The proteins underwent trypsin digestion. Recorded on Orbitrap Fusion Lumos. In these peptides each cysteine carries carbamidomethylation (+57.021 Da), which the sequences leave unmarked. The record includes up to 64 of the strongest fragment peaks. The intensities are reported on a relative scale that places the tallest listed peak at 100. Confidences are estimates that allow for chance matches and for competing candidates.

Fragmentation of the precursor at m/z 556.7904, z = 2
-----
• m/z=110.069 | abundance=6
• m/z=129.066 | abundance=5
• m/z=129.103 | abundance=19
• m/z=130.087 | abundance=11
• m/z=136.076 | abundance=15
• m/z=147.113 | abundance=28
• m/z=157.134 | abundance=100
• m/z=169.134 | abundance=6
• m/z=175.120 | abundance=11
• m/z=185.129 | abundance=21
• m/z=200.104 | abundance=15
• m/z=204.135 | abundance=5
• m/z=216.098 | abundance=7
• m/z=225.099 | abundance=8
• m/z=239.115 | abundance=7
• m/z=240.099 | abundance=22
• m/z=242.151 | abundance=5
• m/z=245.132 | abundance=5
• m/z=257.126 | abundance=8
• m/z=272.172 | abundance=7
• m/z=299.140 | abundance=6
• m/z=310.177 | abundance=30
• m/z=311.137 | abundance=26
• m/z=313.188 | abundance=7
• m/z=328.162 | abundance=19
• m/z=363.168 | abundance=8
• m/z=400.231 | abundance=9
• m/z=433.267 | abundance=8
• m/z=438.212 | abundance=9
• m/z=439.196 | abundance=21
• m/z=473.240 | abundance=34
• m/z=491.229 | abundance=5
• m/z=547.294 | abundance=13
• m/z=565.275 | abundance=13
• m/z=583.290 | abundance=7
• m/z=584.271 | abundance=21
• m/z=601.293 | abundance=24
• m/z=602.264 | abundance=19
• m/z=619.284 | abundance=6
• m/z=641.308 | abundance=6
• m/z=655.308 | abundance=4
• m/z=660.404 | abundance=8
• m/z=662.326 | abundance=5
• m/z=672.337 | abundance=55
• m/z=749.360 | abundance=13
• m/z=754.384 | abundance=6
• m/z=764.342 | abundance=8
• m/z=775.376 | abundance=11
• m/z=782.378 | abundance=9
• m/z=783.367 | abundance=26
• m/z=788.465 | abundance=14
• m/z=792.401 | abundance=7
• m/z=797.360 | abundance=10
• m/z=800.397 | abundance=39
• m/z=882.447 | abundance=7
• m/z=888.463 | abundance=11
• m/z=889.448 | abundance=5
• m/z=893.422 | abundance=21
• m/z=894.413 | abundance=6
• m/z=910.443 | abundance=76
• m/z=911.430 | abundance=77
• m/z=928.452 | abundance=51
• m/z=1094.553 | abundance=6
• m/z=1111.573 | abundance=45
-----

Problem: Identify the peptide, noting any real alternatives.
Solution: AIQQAQYYK
Conf.: confident, 99%

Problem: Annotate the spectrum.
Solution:
  147.113 y1
  310.177 y2
  473.240 y3
  672.337 y5
  800.397 y6
  928.452 y7
  185.129 b2
  313.188 b3
  129.103 y1-H2O
  130.087 y1-NH3
  583.290 y4-H2O
  584.271 y4-NH3
  655.308 y5-NH3
  328.162 y5-NH3++
  783.367 y6-NH3
  911.430 y7-NH3
  157.134 a2
  200.104 internal QA
  242.151 internal IQ
  257.126 internal QQ
  363.168 internal AQY
  491.229 internal QAQY
  136.076 immonium Y

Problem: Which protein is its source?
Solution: Hemocyanin/hexamerin middle domain-containing protein (g.40478, A0A1B6FQ89, Cuerna arida), residues 139 to 147 (other genes whose proteins hold it: 2).

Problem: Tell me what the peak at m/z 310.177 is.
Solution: You are looking at y2 at m/z 310.177, which corresponds to the last 2 residues (YK), charge 1+.

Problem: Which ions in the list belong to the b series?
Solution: b2 and b3.